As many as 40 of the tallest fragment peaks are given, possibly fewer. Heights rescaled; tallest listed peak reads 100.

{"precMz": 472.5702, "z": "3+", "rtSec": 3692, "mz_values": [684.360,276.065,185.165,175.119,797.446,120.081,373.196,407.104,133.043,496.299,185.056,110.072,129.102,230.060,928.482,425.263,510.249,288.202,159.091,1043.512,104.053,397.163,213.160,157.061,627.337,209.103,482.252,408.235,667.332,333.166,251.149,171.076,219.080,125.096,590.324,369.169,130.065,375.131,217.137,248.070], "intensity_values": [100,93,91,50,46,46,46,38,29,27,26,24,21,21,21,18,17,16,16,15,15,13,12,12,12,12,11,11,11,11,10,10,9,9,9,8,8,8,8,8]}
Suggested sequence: LVC[+57.0215]DMLGMAHIR [99%]
Mods: carbamidomethylation on C3
Calculated monoisotopic mass: 1414.6883 Da
Bonds covered: 10 of 11
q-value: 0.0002
Protein match: NADH dehydrogenase subunit E (SAMN04488557_2063, A0A1I7NGG6)
Precursor neutral mass: 1414.689 Da
Residues the ladder does not order: L1-V2
What each peak is: 104.053 is immonium M | 110.072 is immonium H | 133.043 is immonium C(cam) | 175.119 is y1+ | 185.165 is a2+ | 209.103 is internal AH | 213.160 is b2+ | 248.070 is internal C[+57.0215]D-CO | 251.149 is internal HI | 276.065 is internal C[+57.0215]D | 288.202 is y2+ | 375.131 is internal VC[+57.0215]D | 397.163 is internal GMAH | 407.104 is internal C[+57.0215]DM | 408.235 is y3-NH3+ | 425.263 is y3+ | 496.299 is y4+ | 627.337 is y5+ | 667.332 is y6-NH3+ | 684.360 is y6+ | 797.446 is y7+ | 928.482 is y8+ | 1043.512 is y9+

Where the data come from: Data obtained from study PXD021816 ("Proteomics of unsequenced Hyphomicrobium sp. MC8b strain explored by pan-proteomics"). The biological material was derived from Hyphomicrobium sp. MC8b. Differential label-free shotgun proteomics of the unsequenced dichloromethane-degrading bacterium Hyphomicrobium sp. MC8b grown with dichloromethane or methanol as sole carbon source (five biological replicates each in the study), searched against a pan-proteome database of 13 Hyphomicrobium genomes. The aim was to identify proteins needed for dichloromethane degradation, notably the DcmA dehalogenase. Cell pellets lysed in LDS buffer with bead beating; short SDS-PAGE, single gel band in-gel trypsin digestion; nanoLC C18 90-min gradient on Q Exactive HF, Top20 data-dependent HCD, label-free quantification. Experimental condition: strain: MC8b; material: cells; medium: mineral minimal medium; time: exponential phase; genome: PRJEB40967. The digestion used trypsin. Spectra from Q Exactive HF.